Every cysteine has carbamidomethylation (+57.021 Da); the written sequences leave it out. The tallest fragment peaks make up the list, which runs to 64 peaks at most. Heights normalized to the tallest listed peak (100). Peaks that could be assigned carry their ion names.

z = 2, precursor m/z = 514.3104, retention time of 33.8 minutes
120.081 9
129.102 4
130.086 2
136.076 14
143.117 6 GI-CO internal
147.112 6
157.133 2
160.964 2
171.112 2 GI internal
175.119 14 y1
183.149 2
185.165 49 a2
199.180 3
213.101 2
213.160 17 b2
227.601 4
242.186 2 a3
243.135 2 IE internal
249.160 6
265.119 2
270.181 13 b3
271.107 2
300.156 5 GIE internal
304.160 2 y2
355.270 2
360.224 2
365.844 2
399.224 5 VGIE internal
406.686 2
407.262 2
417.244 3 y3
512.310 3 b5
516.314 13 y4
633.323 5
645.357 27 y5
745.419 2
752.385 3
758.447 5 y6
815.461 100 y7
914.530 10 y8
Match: LVGIEVIER, probability 0.99
Modifications: none; Calculated monoisotopic mass: 1026.6073 Da; Precursor mass error: -1.1 ppm; Intensity explained: 77%; Bonds covered: 8 of 8; Neutral mass: 1026.606 Da; Residues whose order the peaks leave open: none

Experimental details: Proteins were cut into peptides with trypsin. MS2 spectra: HCD, acquired on Q Exactive HF.